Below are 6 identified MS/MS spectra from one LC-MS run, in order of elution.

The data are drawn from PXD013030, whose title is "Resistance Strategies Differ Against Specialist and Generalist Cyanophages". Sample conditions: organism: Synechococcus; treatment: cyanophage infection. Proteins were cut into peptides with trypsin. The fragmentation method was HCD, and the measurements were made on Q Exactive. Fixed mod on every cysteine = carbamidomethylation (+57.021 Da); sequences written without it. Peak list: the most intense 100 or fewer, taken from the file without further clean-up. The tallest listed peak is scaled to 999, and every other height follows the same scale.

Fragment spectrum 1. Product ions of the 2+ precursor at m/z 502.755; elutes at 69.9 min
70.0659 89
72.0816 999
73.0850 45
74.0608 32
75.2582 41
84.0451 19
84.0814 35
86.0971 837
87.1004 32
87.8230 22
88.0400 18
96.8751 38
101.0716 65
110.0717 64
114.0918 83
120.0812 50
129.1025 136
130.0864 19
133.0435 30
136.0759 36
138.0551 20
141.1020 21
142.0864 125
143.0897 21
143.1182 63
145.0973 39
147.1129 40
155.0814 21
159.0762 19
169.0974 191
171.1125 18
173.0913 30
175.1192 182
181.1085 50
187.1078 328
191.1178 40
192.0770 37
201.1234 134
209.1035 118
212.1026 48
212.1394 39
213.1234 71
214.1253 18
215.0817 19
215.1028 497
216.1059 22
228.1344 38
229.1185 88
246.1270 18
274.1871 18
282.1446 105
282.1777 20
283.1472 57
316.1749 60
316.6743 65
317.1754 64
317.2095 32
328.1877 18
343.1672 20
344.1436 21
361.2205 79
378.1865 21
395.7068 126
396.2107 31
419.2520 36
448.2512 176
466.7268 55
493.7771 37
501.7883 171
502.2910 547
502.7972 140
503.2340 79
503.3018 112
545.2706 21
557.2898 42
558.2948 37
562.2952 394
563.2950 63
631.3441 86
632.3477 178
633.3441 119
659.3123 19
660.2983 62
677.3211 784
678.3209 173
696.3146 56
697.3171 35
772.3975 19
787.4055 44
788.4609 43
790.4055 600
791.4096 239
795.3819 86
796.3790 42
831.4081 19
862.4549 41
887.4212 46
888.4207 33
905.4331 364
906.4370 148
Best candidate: VDLN(deam)NSSVR (secure, 99%)
Modified residues: deamidation on N4
Peak assignments: 175.1192 (y1), 274.1871 (y2), 361.2205 (y3), 448.2512 (y4), 562.2952 (y5), 677.3211 (y6), 790.4055 (y7), 395.7068 (y7^2), 905.4331 (y8), 215.1028 (b2), 328.1877 (b3), 545.2706 (y5-NH3), 659.3123 (y6-H2O), 660.2983 (y6-NH3), 772.3975 (y7-H2O), 887.4212 (y8-H2O), 187.1078 (a2), 201.1234 (internal DL-CO), 229.1185 (internal DL), 344.1436 (internal DLN(deam)), 72.0816 (imm(V)), 86.0971 (imm(L/I)), 88.0400 (imm(D)), 73.0850 (imm(V) M+1), 87.1004 (imm(L/I) M+1), 216.1059 (b2 M+1), 396.2107 (y7^2 M+1), 563.2950 (y5 M+1), 678.3209 (y6 M+1), 791.4096 (y7 M+1), 888.4207 (y8-H2O M+1), 906.4370 (y8 M+1)

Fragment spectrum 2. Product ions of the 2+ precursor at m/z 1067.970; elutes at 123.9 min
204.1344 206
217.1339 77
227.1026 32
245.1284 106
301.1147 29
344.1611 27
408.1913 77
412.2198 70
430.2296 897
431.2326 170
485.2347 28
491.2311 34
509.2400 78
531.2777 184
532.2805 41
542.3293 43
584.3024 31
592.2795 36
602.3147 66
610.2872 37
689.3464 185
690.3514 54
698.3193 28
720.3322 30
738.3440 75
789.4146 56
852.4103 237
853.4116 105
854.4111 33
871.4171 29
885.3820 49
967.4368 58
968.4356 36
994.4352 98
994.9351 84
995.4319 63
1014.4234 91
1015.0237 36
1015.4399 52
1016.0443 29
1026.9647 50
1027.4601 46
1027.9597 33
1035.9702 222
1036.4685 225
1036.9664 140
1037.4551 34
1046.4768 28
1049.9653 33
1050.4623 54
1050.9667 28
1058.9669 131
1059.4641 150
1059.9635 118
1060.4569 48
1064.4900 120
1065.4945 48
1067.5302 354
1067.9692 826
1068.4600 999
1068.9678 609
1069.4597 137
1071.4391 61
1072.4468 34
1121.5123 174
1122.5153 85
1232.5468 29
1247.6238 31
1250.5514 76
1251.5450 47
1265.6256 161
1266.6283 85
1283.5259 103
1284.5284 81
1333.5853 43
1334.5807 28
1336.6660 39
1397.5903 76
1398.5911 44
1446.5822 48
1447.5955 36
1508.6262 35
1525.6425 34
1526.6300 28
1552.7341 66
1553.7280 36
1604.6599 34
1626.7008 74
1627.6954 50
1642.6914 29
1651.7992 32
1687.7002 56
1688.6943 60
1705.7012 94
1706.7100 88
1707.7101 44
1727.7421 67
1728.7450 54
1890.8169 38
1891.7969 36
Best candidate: FPYTTQM(ox)EGPN(deam)YSATPEGK (secure, 99%)
Modified residues: oxidation on M7 and deamidation on N11
Peak assignments: 204.1344 (y2), 430.2296 (y4), 531.2777 (y5), 602.3147 (y6), 689.3464 (y7), 852.4103 (y8), 967.4368 (y9), 1064.4900 (y10), 1121.5123 (y11), 1250.5514 (y12), 1397.5903 (y13), 1525.6425 (y14), 1626.7008 (y15), 1727.7421 (y16), 1890.8169 (y17), 994.4352 (y18^2), 245.1284 (b2), 408.1913 (b3), 509.2400 (b4), 610.2872 (b5), 738.3440 (b6), 885.3820 (b7), 1014.4234 (b8), 1071.4391 (b9), 1283.5259 (b11), 1446.5822 (b12), 1604.6599 (b14), 1705.7012 (b15), 412.2198 (y4-H2O), 584.3024 (y6-H2O), 1046.4768 (y10-H2O), 1232.5468 (y12-H2O), 1333.5853 (y13-CH4SO), 1508.6262 (y14-NH3), 491.2311 (b4-H2O), 592.2795 (b5-H2O), 720.3322 (b6-H2O), 1687.7002 (b15-H2O), 217.1339 (a2), 1035.9702 (p-CH4SO^2), 1058.9669 (p-H2O^2), 1067.9692 (p^2), 227.1026 (internal PE), 431.2326 (y4 M+1), 532.2805 (y5 M+1), 690.3514 (y7 M+1), 853.4116 (y8 M+1), 854.4111 (y8 M+2), 968.4356 (y9 M+1), 994.9351 (y18^2 M+1), 995.4319 (y18^2 M+2), 1036.4685 (p-CH4SO^2 M+1), 1036.9664 (p-CH4SO^2 M+2), 1059.4641 (p-H2O^2 M+1), 1059.9635 (p-H2O^2 M+2), 1060.4569 (p-H2O^2 M+3), 1065.4945 (y10 M+1), 1072.4468 (b9 M+1), 1122.5153 (y11 M+1), 1251.5450 (y12 M+1), 1284.5284 (b11 M+1), 1334.5807 (y13-CH4SO M+1), 1398.5911 (y13 M+1), 1447.5955 (b12 M+1), 1627.6954 (y15 M+1), 1688.6943 (b15-H2O M+1), 1706.7100 (b15 M+1), 1707.7101 (b15 M+2), 1728.7450 (y16 M+1)

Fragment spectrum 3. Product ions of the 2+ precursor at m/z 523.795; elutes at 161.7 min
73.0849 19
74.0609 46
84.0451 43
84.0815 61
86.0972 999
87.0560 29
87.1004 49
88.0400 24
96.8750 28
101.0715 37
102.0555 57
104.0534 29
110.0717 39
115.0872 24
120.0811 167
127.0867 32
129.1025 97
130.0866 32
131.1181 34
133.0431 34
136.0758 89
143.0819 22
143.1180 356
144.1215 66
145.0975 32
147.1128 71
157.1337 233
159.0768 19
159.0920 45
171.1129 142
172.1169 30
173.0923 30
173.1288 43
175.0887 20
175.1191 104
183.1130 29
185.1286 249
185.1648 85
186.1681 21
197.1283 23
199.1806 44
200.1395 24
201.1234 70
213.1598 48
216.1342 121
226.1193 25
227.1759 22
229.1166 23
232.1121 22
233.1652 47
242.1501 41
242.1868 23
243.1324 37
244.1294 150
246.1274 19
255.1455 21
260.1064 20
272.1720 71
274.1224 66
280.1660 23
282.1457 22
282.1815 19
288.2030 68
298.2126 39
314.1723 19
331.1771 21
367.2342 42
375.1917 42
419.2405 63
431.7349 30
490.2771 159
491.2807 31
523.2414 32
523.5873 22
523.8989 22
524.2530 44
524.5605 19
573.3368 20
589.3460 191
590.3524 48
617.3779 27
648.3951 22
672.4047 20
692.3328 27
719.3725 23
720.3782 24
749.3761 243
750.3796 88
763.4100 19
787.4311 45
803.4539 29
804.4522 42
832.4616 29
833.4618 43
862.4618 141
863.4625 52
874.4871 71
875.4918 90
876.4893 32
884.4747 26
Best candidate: ALLCVAFPR (secure, 99%)
Modified residues: only the fixed ones | Peptide ends: one end was not made by the enzyme
Peak assignments: 175.1191 (y1), 272.1720 (y2), 419.2405 (y3), 490.2771 (y4), 589.3460 (y5), 749.3761 (y6), 375.1917 (y6^2), 862.4618 (y7), 431.7349 (y7^2), 185.1286 (b2), 298.2126 (b3), 255.1455 (y2-NH3), 157.1337 (a2), 143.1180 (internal VA-CO), 171.1129 (internal VA), 199.1806 (internal LL-CO), 227.1759 (internal LL), 232.1121 (internal CV-CO), 246.1274 (internal LC-CO), 260.1064 (internal CV), 274.1224 (internal LC), 86.0972 (imm(L/I)), 120.0811 (imm(F)), 133.0431 (imm(C(cam))), 87.1004 (imm(L/I) M+1), 144.1215 (internal VA-CO M+1), 172.1169 (internal VA M+1), 491.2807 (y4 M+1), 590.3524 (y5 M+1), 750.3796 (y6 M+1), 863.4625 (y7 M+1)

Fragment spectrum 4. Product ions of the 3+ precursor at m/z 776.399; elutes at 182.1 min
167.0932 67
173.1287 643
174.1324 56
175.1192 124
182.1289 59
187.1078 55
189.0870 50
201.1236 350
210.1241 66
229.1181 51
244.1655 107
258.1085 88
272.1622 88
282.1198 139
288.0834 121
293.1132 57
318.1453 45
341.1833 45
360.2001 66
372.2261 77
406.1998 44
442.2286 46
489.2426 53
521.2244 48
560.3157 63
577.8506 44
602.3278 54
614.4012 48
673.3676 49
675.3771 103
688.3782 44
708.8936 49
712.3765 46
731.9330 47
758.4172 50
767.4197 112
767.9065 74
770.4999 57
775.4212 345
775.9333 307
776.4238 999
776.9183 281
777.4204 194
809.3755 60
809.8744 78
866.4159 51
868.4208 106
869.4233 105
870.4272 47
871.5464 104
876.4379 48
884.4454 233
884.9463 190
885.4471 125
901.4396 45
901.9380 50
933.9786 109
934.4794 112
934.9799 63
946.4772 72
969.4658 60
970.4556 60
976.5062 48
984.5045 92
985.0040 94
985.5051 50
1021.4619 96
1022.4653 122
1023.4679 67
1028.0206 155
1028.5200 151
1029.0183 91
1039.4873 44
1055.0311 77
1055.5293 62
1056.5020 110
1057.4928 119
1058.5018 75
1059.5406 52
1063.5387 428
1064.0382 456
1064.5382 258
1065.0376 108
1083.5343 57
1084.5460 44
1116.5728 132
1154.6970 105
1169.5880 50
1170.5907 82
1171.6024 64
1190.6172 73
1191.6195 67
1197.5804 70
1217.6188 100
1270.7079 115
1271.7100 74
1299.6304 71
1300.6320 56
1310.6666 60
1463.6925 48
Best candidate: TVASTVSQEILNHCLAIEGQR as its M+1 isotope (secure, 99%)
Modified residues: only the fixed ones
Peak assignments: 175.1192 (y1), 360.2001 (y3), 489.2426 (y4), 602.3278 (y5), 673.3676 (y6), 946.4772 (y8), 1083.5343 (y9), 1197.5804 (y10), 1310.6666 (y11), 712.3765 (y12^2), 884.4454 (y15^2), 933.9786 (y16^2), 984.5045 (y17^2), 1028.0206 (y18^2), 1063.5387 (y19^2), 201.1236 (b2), 272.1622 (b3), 1055.0311 (y19-NH3^2), 341.1833 (b4-H2O), 442.2286 (b5-H2O), 173.1287 (a2), 244.1655 (a3), 187.1078 (internal VS), 189.0870 (internal ST), 258.1085 (internal QE), 174.1324 (a2 M+1), 884.9463 (y15^2 M+1), 885.4471 (y15^2 M+2), 934.4794 (y16^2 M+1), 934.9799 (y16^2 M+2), 985.0040 (y17^2 M+1), 985.5051 (y17^2 M+2), 1028.5200 (y18^2 M+1), 1029.0183 (y18^2 M+2), 1055.5293 (y19-NH3^2 M+1), 1064.0382 (y19^2 M+1), 1064.5382 (y19^2 M+2), 1065.0376 (y19^2 M+3), 1084.5460 (y9 M+1)

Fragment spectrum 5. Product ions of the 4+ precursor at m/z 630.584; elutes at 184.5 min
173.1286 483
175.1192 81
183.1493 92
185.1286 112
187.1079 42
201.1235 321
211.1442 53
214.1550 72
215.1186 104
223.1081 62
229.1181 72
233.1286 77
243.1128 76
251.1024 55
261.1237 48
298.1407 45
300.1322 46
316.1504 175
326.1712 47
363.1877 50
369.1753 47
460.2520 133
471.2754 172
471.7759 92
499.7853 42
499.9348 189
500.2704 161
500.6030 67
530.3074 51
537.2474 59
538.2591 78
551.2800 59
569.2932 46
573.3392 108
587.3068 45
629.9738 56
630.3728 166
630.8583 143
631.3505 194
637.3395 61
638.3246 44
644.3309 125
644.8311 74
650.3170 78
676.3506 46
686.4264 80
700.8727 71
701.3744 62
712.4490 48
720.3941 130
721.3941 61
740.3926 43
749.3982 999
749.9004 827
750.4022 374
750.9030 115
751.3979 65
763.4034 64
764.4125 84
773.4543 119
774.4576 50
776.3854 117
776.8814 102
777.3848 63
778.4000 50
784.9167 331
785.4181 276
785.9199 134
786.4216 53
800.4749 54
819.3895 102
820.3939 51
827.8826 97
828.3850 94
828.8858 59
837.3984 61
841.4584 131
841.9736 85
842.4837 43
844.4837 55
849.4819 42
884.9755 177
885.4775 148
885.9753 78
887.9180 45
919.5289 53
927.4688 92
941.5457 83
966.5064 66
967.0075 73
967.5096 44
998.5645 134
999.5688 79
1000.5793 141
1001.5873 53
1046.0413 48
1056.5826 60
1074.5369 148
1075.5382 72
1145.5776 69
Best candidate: SLDISAYSLAPLCAHAKPLFSEK as its M+1 isotope (secure, 99%)
Modified residues: only the fixed ones
Peak assignments: 363.1877 (y3), 720.3941 (y6), 919.5289 (y8), 1056.5826 (y9), 644.3309 (y11^2), 700.8727 (y12^2), 749.3982 (y13^2), 499.9348 (y13^3), 784.9167 (y14^2), 841.4584 (y15^2), 884.9755 (y16^2), 966.5064 (y17^2), 201.1235 (b2), 316.1504 (b3), 587.3068 (b6), 837.3984 (b8), 740.3926 (y13-H2O^2), 298.1407 (b3-H2O), 569.2932 (b6-H2O), 819.3895 (b8-H2O), 173.1286 (a2), 183.1493 (internal PL-CO), 185.1286 (internal LA), 211.1442 (internal PL), 223.1081 (internal YS-CO), 229.1181 (internal LD), 251.1024 (internal YS), 500.2704 (y13^3 M+1), 500.6030 (y13^3 M+2), 644.8311 (y11^2 M+1), 701.3744 (y12^2 M+1), 721.3941 (y6 M+1), 749.9004 (y13^2 M+1), 750.4022 (y13^2 M+2), 750.9030 (y13^2 M+3), 785.4181 (y14^2 M+1), 785.9199 (y14^2 M+2), 786.4216 (y14^2 M+3), 820.3939 (b8-H2O M+1), 885.4775 (y16^2 M+1), 885.9753 (y16^2 M+2), 967.0075 (y17^2 M+1), 967.5096 (y17^2 M+2)

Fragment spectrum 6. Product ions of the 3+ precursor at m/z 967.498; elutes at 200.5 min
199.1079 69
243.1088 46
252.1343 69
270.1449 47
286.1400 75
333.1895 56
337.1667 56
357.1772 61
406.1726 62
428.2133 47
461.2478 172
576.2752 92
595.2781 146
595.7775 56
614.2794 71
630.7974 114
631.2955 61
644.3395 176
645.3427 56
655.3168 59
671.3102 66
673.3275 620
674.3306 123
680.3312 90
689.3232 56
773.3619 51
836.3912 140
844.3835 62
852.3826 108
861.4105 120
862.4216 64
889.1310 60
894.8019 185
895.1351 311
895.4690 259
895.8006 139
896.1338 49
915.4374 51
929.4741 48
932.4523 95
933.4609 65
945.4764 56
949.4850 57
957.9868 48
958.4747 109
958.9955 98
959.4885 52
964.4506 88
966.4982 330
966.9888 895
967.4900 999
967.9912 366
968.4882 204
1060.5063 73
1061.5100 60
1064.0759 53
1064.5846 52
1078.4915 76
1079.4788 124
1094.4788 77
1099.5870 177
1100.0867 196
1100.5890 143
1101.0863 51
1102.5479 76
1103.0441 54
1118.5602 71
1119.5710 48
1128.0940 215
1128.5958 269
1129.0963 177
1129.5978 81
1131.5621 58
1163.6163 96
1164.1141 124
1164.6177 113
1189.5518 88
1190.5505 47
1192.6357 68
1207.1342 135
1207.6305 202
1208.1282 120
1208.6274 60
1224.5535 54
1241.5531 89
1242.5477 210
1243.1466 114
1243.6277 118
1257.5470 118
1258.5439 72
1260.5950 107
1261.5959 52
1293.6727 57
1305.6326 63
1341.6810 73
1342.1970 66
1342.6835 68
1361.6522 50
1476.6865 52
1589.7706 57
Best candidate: SEPTASAGPATLLIIDTETTGLDPEKDR as its M+2 isotope (probable, 90%)
Modified residues: none
Peak assignments: 644.3395 (y5), 929.4741 (y8), 1131.5621 (y10), 1260.5950 (y11), 630.7974 (y11^2), 1361.6522 (y12), 1476.6865 (y13), 1589.7706 (y14), 1099.5870 (y20^2), 1128.0940 (y21^2), 1163.6163 (y22^2), 1207.1342 (y23^2), 1341.6810 (y26^2), 894.8019 (y26^3), 428.2133 (y7-NH3^2), 286.1400 (a3), 252.1343 (internal PTA-H2O), 270.1449 (internal PTA), 357.1772 (internal PTAS), 631.2955 (y11^2 M+1), 645.3427 (y5 M+1), 895.1351 (y26^3 M+1), 895.4690 (y26^3 M+2), 895.8006 (y26^3 M+3), 1100.0867 (y20^2 M+1), 1100.5890 (y20^2 M+2), 1101.0863 (y20^2 M+3), 1128.5958 (y21^2 M+1), 1129.0963 (y21^2 M+2), 1129.5978 (y21^2 M+3), 1164.1141 (y22^2 M+1), 1164.6177 (y22^2 M+2), 1207.6305 (y23^2 M+1), 1208.1282 (y23^2 M+2), 1208.6274 (y23^2 M+3), 1261.5959 (y11 M+1)